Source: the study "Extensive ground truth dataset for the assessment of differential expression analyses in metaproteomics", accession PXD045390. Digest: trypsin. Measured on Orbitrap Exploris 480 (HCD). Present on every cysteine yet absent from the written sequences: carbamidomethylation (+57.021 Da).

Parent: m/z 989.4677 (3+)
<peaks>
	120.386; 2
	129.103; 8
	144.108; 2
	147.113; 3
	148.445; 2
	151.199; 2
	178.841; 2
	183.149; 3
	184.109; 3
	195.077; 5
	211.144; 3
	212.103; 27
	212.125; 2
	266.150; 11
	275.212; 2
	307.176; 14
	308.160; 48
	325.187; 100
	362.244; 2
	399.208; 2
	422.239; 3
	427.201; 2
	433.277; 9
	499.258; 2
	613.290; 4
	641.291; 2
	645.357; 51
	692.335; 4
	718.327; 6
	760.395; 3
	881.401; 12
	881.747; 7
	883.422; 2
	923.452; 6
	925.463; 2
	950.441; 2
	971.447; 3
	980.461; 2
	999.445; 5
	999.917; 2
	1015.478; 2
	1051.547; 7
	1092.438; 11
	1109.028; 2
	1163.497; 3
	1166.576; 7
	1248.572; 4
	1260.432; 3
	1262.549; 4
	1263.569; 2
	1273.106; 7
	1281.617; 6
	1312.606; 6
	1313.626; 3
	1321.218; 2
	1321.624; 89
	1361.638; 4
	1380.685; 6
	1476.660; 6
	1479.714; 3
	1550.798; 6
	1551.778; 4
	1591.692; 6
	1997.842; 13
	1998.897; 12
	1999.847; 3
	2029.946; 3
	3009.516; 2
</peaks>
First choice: NPIPPTMWSYNDAVVDDKYDPDASKK
Posterior probability: 99%
Modifications: none
Chemical formula: C132H196N32O44S
Calculated mass: 2965.3804 Da
Neutral mass: 2965.381 Da
Order not shown by the fragments: N1-P2, P5-W8, S9-D12, P21-D22
Identified fragments: 147.113 [y1] | 275.212 [y2] | 362.244 [y3] | 433.277 [y4] | 645.357 [y6] | 760.395 [y7] | 923.452 [y8] | 1051.547 [y9] | 1166.576 [y10] | 1281.617 [y11] | 641.291 [y11++] | 1380.685 [y12] | 1479.714 [y13] | 1550.798 [y14] | 2029.946 [y18] | 1015.478 [y18++] | 1273.106 [y22++] | 1321.624 [y23++] | 212.103 [b2] | 325.187 [b3] | 422.239 [b4] | 129.103 [y1-H2O] | 1263.569 [y11-H2O] | 881.401 [y16-H2O++] | 1312.606 [y23-H2O++] | 195.077 [b2-NH3] | 307.176 [b3-H2O] | 308.160 [b3-NH3] | 184.109 [a2] | 183.149 [internal PI-CO] | 211.144 [internal PI] | 427.201 [internal PPTM] | 499.258 [internal PDASK]